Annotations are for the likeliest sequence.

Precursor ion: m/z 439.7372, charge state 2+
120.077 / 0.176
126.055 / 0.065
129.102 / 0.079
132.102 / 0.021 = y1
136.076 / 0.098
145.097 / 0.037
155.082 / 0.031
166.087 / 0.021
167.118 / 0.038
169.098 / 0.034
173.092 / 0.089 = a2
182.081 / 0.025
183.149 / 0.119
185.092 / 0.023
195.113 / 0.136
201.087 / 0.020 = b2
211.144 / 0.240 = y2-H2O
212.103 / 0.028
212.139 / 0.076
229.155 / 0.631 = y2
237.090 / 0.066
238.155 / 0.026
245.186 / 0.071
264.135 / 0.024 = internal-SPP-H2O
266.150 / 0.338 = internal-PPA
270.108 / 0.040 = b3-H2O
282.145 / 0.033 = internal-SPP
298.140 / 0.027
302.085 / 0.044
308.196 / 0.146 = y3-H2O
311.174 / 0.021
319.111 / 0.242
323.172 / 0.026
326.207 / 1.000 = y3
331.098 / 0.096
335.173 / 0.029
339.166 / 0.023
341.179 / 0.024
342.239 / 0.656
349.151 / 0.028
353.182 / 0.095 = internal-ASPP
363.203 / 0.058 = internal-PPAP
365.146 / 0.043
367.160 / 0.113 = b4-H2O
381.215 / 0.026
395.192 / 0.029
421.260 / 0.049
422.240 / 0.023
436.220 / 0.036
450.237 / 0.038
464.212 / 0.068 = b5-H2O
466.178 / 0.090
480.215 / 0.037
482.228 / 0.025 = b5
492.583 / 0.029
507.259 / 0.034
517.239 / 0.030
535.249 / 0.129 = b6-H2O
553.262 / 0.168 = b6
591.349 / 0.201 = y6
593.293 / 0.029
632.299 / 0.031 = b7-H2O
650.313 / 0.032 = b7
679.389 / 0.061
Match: EASPPAPPL (99%)
Monoisotopic mass: 877.4545 Da | Cleavages seen: 6 of 8 | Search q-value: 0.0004 | Taxon: Homo sapiens | Neutral mass: 877.460 Da

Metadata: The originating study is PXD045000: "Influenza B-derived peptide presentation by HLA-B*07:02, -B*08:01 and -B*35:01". Derived from Homo sapiens. Protease: none. The measurements were made on Q Exactive.